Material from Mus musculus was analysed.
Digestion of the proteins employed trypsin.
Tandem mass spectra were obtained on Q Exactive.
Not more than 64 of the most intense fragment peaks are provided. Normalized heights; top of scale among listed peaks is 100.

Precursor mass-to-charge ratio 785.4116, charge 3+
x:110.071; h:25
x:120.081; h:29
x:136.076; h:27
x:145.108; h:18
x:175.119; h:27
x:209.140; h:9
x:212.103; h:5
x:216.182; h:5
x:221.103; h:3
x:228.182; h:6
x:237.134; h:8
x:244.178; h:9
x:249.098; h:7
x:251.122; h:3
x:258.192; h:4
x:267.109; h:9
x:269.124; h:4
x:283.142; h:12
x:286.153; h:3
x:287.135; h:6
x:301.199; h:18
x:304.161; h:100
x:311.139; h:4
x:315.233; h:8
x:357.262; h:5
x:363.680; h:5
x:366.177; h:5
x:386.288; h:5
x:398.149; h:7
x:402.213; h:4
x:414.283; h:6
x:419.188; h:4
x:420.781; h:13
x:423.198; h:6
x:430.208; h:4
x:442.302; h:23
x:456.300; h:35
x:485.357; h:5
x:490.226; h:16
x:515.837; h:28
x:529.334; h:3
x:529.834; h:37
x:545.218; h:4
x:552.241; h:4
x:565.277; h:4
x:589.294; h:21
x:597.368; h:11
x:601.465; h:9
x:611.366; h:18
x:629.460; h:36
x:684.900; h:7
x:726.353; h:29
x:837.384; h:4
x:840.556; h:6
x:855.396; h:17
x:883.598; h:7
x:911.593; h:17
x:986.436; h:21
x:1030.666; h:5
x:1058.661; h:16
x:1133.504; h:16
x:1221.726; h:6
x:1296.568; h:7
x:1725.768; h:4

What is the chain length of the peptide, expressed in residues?
Peptide length = 18 residues.

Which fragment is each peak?
175.119 y1 +R, 304.161 y2 +E, 419.188 y3 +D, 490.226 y4 +A, 589.294 y5 +V, 726.353 y6 +H, 363.680 y6(2+), 855.396 y7 +E, 986.436 y8 +M, 1133.504 y9 +F, 1296.568 y10 +Y, 1725.768 y15, 244.178 b1 +[iTRAQ4plex]-V, 357.262 b2 +L, 629.460 b3 +K[iTRAQ4plex], 315.233 b3(2+), 840.556 b6 +PGG, 420.781 b6(2+), 911.593 b7 +A, 456.300 b7(2+), 1058.661 b8 +F, 529.834 b8(2+), 1221.726 b9 +Y, 611.366 b9(2+), 684.900 b10(2+) +F, 286.153 y2-18, 287.135 y2-17, 837.384 y7-18, 216.182 a1, 601.465 a3, 883.598 a7, 1030.666 a8, 209.140 int. HV-28, 212.103 int. PGG, 237.134 int. HV, 249.098 int. EH-18, 267.109 int. EH, 283.142 int. PGGA, 311.139 int. FY, 366.177 int. EHV, 386.288 int. LK[iTRAQ4plex], 398.149 int. MEH, 423.198 int. HVAD, 430.208 int. PGGAF, 545.218 int. FMEH, 110.071 immonium H, 120.081 immonium F, 136.076 immonium Y, 145.108 whole tag

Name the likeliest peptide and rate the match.
[iTRAQ4plex]-VLK[iTRAQ4plex]PGGAFYFMEHVADER
Match probability: 99%

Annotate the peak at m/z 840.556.
m/z 840.556 is assigned as b6, that is, the first 6 residues (VLKPGG), charge 1+.

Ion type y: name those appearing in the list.
y1, y2, y3, y4, y5, y6, y7, y8, y9, y10 and y15.

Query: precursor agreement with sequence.
We calculate m/z 785.4117, so the error is -0.1 ppm.